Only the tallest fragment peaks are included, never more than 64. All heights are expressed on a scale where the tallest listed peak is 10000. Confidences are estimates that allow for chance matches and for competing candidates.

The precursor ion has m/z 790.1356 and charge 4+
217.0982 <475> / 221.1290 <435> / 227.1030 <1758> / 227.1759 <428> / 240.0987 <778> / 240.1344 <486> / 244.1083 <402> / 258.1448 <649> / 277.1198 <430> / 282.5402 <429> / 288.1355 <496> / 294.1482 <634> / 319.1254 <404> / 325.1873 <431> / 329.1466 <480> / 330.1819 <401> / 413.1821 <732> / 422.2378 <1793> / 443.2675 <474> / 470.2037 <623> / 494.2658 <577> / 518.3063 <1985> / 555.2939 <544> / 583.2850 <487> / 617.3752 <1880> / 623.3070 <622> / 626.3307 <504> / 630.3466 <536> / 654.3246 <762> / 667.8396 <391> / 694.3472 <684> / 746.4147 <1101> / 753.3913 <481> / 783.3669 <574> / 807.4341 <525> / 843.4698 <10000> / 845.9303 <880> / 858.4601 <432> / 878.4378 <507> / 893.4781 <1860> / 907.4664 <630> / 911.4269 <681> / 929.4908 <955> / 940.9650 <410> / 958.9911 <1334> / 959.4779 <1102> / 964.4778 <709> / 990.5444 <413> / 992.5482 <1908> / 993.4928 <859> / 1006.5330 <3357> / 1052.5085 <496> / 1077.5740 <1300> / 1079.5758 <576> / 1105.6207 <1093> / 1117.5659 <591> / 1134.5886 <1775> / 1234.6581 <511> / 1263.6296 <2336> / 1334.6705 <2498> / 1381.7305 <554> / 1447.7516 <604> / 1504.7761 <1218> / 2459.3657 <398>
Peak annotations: 518.3063 is y(5), 617.3752 is y(6) +V, 746.4147 is y(7) +E, 843.4698 is y(8) +P, 422.2378 is y(8)^2, 1006.5330 is y(9) +Y, 1134.5886 is y(10) +Q, 1263.6296 is y(11) +E, 1334.6705 is y(12) +A, 667.8396 is y(12)^2, 1447.7516 is y(13) +L, 1504.7761 is y(14) +G, 845.9303 is y(15)^2 +W, 227.1759 is b(2) +LL, 1117.5659 is y(10)-NH3, 443.2675 is b(4)-H2O, 227.1030 is int. PE, 240.1344 is int. VGT-H2O, 244.1083 is int. WG, 258.1448 is int. VGT, 329.1466 is int. AEQ, 413.1821 is int. WPE, 470.2037 is int. PEWG, 583.2850 is int. PEWGL, 654.3246 is int. PEWGLA
Plausible peptides:
1. LLFSAESFC[Carbamidomethyl]WPEWGLAEQYPEVGTGKR: 99%
Mods: carbamidomethylation on C9
Molecular formula: C146H209N35O42S
Theoretical neutral mass: 3156.5015 Da
Precursor error: +3.7 ppm
Explained intensity: 59%
Bonds covered: 12 of 26
Taxon: Homo sapiens
Order taken from the database: F3-E12, G23-R27

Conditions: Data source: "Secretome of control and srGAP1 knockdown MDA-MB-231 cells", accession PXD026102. The sample material stems from Homo sapiens. Experimental condition: strain: MDA-MB-231; material: conditioned medium (secretome); health: breast cancer; time: 48 h conditioning. Protein cleavage by trypsin. Run on Q Exactive HF.